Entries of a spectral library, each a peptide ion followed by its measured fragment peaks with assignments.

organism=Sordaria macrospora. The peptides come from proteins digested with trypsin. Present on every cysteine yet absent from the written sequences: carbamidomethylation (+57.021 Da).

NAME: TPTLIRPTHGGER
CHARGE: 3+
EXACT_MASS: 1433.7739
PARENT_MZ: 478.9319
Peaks
101.071   14
110.072   112 [Imm-H]
112.087   26 [Imm-R-NH3]
120.081   105
126.430   16
126.439   15
126.457   24
126.469   21
127.707   11
129.103   100
130.086   21
136.076   65
143.080   14
143.119   15
147.113   27
153.102   24
154.049   12
157.109   15 [y1-H2O]
171.112   243 [a2]
175.119   136 [y1]
181.097   29 [y3^2]
187.144   70
199.108   171 [b2]
199.181   28
200.040   12
225.170   19
232.390   15
253.166   23
278.131   13 [y5^2]
282.147   16 [b3-H2O]
362.141   15
383.279   16
407.222   19
413.230   25
418.202   91 [y4]
431.781   17
445.584   225
447.685   27
455.737   25
458.917   24
462.289   18
473.257   22 [precursor-NH3^3]
511.776   83 [y9^2]
512.277   220
556.263   28
568.317   130 [y10^2]
568.821   512
597.332   24
610.831   12
618.845   346 [y11^2]
619.344   999
624.341   114
667.871   179
753.360   145 [y7]
1219.663   149 [y11-NH3]
$$$$
How sure: confident, 99%

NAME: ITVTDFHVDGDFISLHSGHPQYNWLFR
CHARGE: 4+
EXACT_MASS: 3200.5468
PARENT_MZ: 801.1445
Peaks
226.118   50 [int(PQ)]
237.135   36 [int(HV)]
278.113   315
282.119   23 [int(HSG)]
285.134   68 [int(FH)]
296.197   66 [b3-H2O]
391.197   216
400.160   24 [int(DFH)]
419.179   38 [int(HSGH)]
499.231   25 [int(DFHV)]
501.208   59 [int(TDFH)]
504.279   41
553.771   22 [y8-NH3^2]
572.281   44
591.308   37
600.275   112
614.361   206
619.291   25
621.350   51 [y4]
670.318   42
674.324   39 [b12^2]
685.398   299
699.341   48
701.325   58
735.388   61 [y5]
771.377   83 [y12^2]
771.868   65
787.392   58
798.483   625
804.418   80
814.398   31 [b7]
842.750   26
897.550   125
898.453   209 [y6]
928.470   41
963.792   56
996.461   42 [y25^3]
996.810   93
1011.593   213
1026.499   66 [y7]
1028.510   22 [b9]
1030.486   67
1087.489   69
1088.024   50
1098.629   465
1123.566   999 [y8]
1133.491   27
1146.009   31
1166.513   32
1194.592   100 [y20^2]
1195.077   138
1200.546   102 [b11]
1211.707   273
1260.607   82 [y9]
1263.600   70
1317.637   104 [y10]
1324.795   44
1347.625   129 [b12]
1404.671   275 [y11]
1541.736   28 [y12]
1542.714   48
1741.864   327 [y14]
2001.993   77 [y16]
2289.084   365 [y19]
$$$$
How sure: confident, 99%